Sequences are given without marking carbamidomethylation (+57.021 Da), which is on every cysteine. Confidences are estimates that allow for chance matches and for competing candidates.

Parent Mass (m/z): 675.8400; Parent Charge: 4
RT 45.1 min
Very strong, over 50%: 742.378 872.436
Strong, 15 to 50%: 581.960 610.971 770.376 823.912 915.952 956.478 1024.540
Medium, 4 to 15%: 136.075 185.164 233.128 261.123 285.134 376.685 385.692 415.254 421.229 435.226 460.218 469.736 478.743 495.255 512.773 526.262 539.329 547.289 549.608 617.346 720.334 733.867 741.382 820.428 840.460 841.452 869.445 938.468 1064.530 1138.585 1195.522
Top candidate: [+42.0106]-SSKGGPGSAVSPYPTFNPSSDVAALHK
Conf.: fairly high
Other contenders: none
Mods: acetylation on the N-terminus | Monoisotopic mass: 2699.3191 Da | Precursor error: +4.4 ppm | Share of listed intensity explained: 71% | Bond coverage: 8 of 26 | Source protein: Annexin A1 (ANXA1, P04083) | Location: 27-53 | Observed mass: 2699.331 Da
Explained peaks:
742.378 → y(14)++
872.436 → y(16)++
915.952 → y(17)++
581.960 → y(16)+++
956.478 → y(18)-H2O++
1024.540 → y(10)
610.971 → y(17)+++
823.912 → y(15)++
233.128 → int. PY-CO
495.255 → y(14)+++
261.123 → int. PY
512.773 → y(10)++
460.218 → int. PTFN
733.867 → y(14)-NH3++
136.075 → Y immonium
840.460 → y(8)
539.329 → y(5)
549.608 → y(15)+++
1138.585 → y(11)
720.334 → int. PYPTFN

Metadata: The sample is from Homo sapiens. Enzymatic digestion was performed using trypsin. For these spectra the fragmentation method was HCD.